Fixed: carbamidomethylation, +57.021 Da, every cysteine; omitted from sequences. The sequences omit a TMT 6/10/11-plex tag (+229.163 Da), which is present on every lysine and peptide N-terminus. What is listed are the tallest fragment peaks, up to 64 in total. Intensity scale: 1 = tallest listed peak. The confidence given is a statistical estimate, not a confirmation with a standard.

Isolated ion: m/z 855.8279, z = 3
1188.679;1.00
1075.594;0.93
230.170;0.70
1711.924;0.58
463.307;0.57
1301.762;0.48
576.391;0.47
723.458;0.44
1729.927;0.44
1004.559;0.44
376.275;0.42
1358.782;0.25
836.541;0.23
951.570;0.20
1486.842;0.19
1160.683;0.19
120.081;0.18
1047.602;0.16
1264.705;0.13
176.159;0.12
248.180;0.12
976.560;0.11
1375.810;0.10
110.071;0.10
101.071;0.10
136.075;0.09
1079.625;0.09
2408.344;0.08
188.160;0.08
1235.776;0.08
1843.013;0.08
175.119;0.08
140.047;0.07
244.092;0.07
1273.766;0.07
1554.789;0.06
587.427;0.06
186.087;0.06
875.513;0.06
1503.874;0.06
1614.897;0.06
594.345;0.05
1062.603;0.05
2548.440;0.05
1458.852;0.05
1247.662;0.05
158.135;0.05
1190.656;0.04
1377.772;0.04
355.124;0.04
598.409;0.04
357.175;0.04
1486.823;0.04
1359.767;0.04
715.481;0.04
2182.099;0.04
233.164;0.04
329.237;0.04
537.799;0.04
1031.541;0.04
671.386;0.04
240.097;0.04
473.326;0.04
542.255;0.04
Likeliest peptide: KQCEALLGQQDLFLSK
How sure: confident
Competing matches: none found
Modified residues: only the fixed ones
Calculated monoisotopic mass: 2564.4605 Da
Mass error: +0.5 ppm
Explained intensity: 84%
Backbone bonds with an ion: 15 of 15
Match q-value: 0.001
Source protein: Spectrin beta chain (NEMVEDRAFT_v1g165235, A7S1C0)
Location: 1159-1174
Protein's organism: Nematostella vectensis
Measured neutral mass: 2564.462 Da
Peptide ends: one end was not made by the enzyme
Residues the ladder does not order: none
Fragment matches: 376.275 -> y1 | 463.307 -> y2 | 576.391 -> y3 | 723.458 -> y4 | 836.541 -> y5 | 951.570 -> y6 | 1079.625 -> y7 | 1264.705 -> y9 | 587.427 -> b1 | 715.481 -> b2 | 875.513 -> b3 | 1004.559 -> b4 | 1075.594 -> b5 | 1188.679 -> b6 | 1301.762 -> b7 | 1358.782 -> b8 | 1486.842 -> b9 | 1614.897 -> b10 | 1729.927 -> b11 | 1843.013 -> b12 | 1062.603 -> y7-NH3 | 1190.656 -> y8-NH3 | 671.386 -> b8-NH3++ | 1711.924 -> b11-H2O | 976.560 -> a4 | 1047.602 -> a5 | 1160.683 -> a6 | 1273.766 -> a7 | 1458.852 -> a9 | 186.087 -> internal GQ | 244.092 -> internal QD | 357.175 -> internal QDL | 101.071 -> immonium Q | 120.081 -> immonium F | 230.170 -> cleaved tag

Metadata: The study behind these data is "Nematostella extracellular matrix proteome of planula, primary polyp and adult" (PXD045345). organism=Nematostella vectensis. Recorded for this sample: material: decellularized mesoglea (extracellular matrix). The protease used was trypsin. These spectra were measured on Q Exactive.